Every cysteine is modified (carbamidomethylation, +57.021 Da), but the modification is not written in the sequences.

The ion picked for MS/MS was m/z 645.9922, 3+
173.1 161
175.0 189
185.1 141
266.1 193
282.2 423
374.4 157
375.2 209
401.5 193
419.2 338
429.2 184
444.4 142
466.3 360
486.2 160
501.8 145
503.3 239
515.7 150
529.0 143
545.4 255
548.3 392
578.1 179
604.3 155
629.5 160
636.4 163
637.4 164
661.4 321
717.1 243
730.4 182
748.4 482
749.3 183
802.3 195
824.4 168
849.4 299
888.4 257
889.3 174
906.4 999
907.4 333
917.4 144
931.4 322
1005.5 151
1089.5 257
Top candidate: K(+8)THQPSDEVGTSIEHPR(+10) (99%)
Mods: a heavy SILAC label on K1 and a heavy SILAC label on R17; Formula: C68[13C]12H128N20[15N]6O29; Matched intensity: 69%; Bonds covered: 12 of 16; From protein: Ribonucleases P/MRP protein subunit POP1 (POP1, Q99575); Residues: 751-767; Precursor neutral mass: 1934.955 Da; Residues the ladder does not order: K1-H3, P5-D7
Fragment annotation:
185.1: y1
282.2: y2
419.2: y3
548.3: y4
661.4: y5
748.4: y6
849.4: y7
906.4: y8
1005.5: y9
717.1: y13²⁺
375.2: b3
802.3: b7
931.4: b8
466.3: b8²⁺
515.7: b9²⁺
730.4: y6-H2O
888.4: y8-H2O
486.2: b4-NH3
629.5: b12-H2O²⁺
503.3: b4 or y9²⁺
749.3: y6 isotope
889.3: y8-H2O isotope
907.4: y8 isotope

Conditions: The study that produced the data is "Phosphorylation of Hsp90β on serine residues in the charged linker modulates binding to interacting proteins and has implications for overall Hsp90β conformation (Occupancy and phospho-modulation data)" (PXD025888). The material is from Homo sapiens. The instrument in this experiment was Orbitrap Fusion. Fragment tolerance: 0.5 m/z.